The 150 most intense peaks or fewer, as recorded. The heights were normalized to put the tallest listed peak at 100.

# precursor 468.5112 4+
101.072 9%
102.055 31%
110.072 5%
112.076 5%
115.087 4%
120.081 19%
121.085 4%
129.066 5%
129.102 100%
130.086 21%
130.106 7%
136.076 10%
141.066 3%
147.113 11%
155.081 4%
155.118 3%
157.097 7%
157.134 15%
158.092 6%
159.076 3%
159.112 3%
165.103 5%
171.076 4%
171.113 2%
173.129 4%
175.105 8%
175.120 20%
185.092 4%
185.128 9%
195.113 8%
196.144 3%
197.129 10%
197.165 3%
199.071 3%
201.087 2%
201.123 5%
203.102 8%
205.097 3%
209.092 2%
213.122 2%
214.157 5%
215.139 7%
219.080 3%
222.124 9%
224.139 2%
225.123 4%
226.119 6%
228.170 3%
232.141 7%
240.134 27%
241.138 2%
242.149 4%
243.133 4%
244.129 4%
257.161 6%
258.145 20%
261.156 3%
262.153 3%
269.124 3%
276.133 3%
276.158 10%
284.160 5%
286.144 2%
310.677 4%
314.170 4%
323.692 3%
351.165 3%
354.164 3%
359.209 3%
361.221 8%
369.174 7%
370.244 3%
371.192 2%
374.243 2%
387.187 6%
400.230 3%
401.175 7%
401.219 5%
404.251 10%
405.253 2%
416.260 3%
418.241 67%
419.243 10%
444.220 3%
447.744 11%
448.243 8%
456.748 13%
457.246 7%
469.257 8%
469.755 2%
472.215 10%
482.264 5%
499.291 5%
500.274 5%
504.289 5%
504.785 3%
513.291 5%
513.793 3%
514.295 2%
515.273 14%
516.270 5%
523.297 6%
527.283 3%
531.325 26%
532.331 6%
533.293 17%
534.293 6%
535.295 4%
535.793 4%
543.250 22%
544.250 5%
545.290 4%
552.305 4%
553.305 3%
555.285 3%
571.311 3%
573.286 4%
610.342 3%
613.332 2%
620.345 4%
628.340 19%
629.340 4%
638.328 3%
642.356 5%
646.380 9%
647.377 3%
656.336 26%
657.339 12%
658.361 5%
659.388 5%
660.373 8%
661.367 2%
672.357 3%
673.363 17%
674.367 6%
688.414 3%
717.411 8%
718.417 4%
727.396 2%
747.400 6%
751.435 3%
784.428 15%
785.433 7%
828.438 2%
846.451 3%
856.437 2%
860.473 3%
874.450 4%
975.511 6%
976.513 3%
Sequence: ERDAALKQLEALEKEK
Est. probability: 0.99
Elemental formula: C80H139N23O28
Calculated mass: 1870.0160 Da
Share of listed intensity explained: 48%
Source protein: Nuclear mitotic apparatus protein 1 (NUMA1, Q14980)
Protein positions: 598-613
Matched peaks:
* 101.072 = immonium Q
* 102.055 = a1
* 129.102 = y1-H2O
* 130.086 = y1-NH3
* 130.106 = y1-H2O 13C
* 147.113 = y1
* 258.145 = y2-H2O
* 262.153 = b7+++
* 269.124 = b2-NH3
* 276.158 = y2
* 314.170 = internal LEA
* 323.692 = y5++
* 359.209 = y6++
* 369.174 = internal EKE-H2O
* 370.244 = internal LKQ
* 371.192 = internal QLE
* 387.187 = internal EKE
* 401.175 = b3
* 404.251 = y3
* 405.253 = y3 13C
* 444.220 = a4
* 447.744 = b8-H2O++
* 448.243 = b8-H2O++ 13C
* 456.748 = b8++
* 457.246 = b8++ 13C
* 472.215 = b4
* 499.291 = internal KQLE
* 500.274 = internal LEKE
* 504.289 = b9-H2O++
* 513.291 = b9++
* 513.793 = b9++ 13C
* 514.295 = b9++ 13C2
* 515.273 = y4-H2O
* 516.270 = y4-NH3
* 533.293 = y4
* 534.293 = y4 13C
* 535.295 = y4 13C2
* 543.250 = b5
* 544.250 = b5 13C
* 613.332 = b11++
* 628.340 = a6
* 629.340 = a6 13C
* 638.328 = b6-H2O
* 646.380 = y5
* 647.377 = y5 13C
* 656.336 = b6
* 657.339 = b6 13C
* 661.367 = b12-NH3++
* 717.411 = y6
* 718.417 = y6 13C
* 784.428 = b7
* 785.433 = b7 13C
* 828.438 = y7-H2O
* 846.451 = y7

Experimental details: Sample from Homo sapiens. Sample conditions: material: peripheral blood mononuclear cells; treatment: inflammatory stimulation; extract: nuclear proteins; method: Q Exactive LC-MS/MS. Protein digestion was performed with trypsin. These are HCD spectra.